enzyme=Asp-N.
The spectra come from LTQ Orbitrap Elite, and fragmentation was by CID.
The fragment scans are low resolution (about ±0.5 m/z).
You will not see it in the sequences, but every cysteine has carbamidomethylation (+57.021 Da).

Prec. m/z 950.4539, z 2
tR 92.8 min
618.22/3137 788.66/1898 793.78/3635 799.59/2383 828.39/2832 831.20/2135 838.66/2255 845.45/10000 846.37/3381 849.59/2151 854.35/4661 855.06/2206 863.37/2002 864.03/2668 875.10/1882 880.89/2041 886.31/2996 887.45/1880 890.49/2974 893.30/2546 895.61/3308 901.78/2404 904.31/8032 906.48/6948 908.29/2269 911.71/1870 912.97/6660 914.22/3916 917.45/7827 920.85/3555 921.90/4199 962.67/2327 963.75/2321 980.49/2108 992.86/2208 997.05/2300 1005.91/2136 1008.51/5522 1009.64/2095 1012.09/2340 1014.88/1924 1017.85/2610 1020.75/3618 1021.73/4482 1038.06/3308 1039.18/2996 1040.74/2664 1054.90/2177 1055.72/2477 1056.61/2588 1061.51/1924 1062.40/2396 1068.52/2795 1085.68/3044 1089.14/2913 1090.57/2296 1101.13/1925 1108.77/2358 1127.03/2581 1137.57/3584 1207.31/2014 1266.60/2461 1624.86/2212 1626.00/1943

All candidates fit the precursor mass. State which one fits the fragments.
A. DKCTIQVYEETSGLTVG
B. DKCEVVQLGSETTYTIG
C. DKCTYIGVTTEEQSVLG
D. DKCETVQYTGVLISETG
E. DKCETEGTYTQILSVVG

Candidate A: DKCTIQVYEETSGLTVG.

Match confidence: confident
Peak assignments:
618.22 → b5+
828.39 → b7-NH3+
845.45 → b7+
846.37 → b7+ M+1
893.30 → y16++
912.97 → b16++
1008.51 → b8+
1009.64 → b8+ M+1
1055.72 → y10+
1137.57 → b9+
1266.60 → b10+
1624.86 → b14+
1626.00 → b14+ M+1